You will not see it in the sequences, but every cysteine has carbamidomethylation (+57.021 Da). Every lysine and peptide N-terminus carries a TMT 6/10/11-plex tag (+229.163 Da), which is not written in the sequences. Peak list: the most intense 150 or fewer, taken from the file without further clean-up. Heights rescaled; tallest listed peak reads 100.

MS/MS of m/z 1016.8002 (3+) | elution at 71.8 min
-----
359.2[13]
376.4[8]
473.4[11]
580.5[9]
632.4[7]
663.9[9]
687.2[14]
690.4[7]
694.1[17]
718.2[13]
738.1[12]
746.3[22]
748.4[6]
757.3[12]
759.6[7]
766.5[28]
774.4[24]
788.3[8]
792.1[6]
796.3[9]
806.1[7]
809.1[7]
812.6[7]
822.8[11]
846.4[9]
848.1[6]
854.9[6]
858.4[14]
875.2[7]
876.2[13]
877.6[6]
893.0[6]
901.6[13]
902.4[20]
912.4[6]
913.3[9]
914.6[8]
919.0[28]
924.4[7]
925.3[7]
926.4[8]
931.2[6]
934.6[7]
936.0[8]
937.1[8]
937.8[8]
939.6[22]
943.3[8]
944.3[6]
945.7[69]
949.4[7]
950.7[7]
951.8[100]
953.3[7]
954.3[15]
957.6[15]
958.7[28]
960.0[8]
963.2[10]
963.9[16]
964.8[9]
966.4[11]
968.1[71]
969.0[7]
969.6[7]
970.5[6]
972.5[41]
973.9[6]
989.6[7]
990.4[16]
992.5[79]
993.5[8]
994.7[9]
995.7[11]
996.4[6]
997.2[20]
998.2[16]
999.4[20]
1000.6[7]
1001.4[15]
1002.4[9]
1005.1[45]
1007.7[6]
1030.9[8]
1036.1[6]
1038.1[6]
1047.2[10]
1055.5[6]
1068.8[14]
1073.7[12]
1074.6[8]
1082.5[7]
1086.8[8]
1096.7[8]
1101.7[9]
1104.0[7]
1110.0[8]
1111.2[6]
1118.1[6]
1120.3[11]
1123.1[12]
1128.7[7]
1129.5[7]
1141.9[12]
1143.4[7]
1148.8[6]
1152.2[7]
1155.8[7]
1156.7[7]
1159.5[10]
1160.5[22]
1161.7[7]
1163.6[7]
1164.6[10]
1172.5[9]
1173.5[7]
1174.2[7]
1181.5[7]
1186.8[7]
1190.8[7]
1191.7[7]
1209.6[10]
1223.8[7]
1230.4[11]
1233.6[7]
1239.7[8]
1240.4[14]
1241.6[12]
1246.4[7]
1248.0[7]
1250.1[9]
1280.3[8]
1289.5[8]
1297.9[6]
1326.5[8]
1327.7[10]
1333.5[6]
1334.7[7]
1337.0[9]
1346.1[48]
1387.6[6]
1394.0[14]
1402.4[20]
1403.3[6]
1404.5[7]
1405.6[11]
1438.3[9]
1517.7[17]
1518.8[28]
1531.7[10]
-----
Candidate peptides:
1) ESADENGNLSSALGSM(+15.99)S(+79.97)PTTSSQILAR | probable, 85%
2) ESADENGNLSSALGS(+79.97)M(+15.99)SPTTSSQILAR | outside chance, 10%
Modified residues: oxidation on M16 and phosphorylation on S17 | Calculated mass: 3047.3957 Da | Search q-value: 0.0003 | From protein: Hairy/enhancer-of-split related with YRPW motif protein 1 (HEY1, Q9Y5J3) | Residues: 24-50 | Organism: Homo sapiens | Stretches of unproven order: E1-D4, E5-L9, S15-S17, P18-T20, S22-L25, A26-R27
What each peak is for the first candidate: y(3) or b(1) (359.2); b(4) (632.4); y(6) (687.2); y(13)^2 (738.1); y(14)^2 (766.5); y(7) (774.4); b(17)-98^2 (939.6); y(18)^2 (945.7); y(10) (1073.7); y(10) isotope (1074.6); b(9) (1159.5); y(11) or b(23)-98^2 (1240.4); b(11) (1333.5); b(25)^2 (1402.4); b(12) (1404.5); b(13) (1517.7); y(14) (1531.7)

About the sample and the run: The biological source of the sample is Homo sapiens. Proteins were subjected to digestion with trypsin. The instrument was Orbitrap Fusion Lumos, and the fragmentation method was CID. The fragment scans are low resolution (about ±0.5 m/z).